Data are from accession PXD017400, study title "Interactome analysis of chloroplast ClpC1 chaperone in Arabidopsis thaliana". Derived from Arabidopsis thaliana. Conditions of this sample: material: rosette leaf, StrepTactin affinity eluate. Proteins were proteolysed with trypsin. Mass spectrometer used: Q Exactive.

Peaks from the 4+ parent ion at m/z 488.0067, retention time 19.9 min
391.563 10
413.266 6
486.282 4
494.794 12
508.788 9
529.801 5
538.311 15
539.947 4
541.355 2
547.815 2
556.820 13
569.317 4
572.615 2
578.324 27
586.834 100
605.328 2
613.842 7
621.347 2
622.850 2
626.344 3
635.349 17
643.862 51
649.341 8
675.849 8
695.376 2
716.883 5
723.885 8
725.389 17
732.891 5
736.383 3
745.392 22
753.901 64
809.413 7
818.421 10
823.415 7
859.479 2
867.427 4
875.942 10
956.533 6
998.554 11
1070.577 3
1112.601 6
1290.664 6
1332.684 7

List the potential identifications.
VVDEGYNPSYGARPLRR
Assignment confidence: 0.99

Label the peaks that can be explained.
541.355 y4, 413.266 y7++ +GAR, 494.794 y8++ +Y, 538.311 y9++ +S, 586.834 y10++ +P, 391.563 y10+++, 643.862 y11++ +N, 725.389 y12++ +Y, 753.901 y13++ +G, 818.421 y14++ +E, 875.942 y15++ +D, 486.282 y8-NH3++, 529.801 y9-NH3++, 578.324 y10-NH3++, 635.349 y11-NH3++, 716.883 y12-NH3++, 745.392 y13-NH3++, 809.413 y14-H2O++, 867.427 y15-NH3++

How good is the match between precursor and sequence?
The error is +3.2 ppm relative to the theoretical m/z of 488.0052.